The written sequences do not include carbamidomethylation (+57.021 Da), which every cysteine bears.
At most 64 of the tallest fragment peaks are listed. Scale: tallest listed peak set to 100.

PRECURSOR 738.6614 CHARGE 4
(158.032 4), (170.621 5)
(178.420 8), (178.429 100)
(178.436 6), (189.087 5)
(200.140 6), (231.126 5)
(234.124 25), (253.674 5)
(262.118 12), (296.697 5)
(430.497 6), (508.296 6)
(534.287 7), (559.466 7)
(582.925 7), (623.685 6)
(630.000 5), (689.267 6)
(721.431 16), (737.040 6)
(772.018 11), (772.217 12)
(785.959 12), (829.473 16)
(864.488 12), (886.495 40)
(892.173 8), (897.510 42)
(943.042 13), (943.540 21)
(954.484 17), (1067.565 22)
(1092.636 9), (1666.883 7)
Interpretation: NFVASHIANILNSEELDIQDLKKLVK
Confidence: 0.90
Mass error: +1.3 ppm
Bonds covered: 8 of 25
Species: Homo sapiens
Neutral mass: 2950.616 Da
Stretches of unproven order: N1-F2, A4-N9, E15-K26
Assignments:
* 721.431 = y12(2+)
* 785.959 = y13(2+) +E
* 829.473 = y14(2+) +S
* 886.495 = y15(2+) +N
* 943.042 = y16(2+) +L
* 864.488 = y23(3+)
* 897.510 = y24(3+) +V
* 262.118 = b2 +NF
* 954.484 = b9
* 1067.565 = b10 +I
* 534.287 = b10(2+)
* 234.124 = a2
* 943.540 = y16(2+)+i

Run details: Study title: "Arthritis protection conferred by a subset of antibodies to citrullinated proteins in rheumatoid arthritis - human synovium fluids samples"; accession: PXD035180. The sample is from Homo sapiens. Enzyme: trypsin. For these measurements the instrument was Orbitrap Fusion Lumos and fragmentation was done by HCD.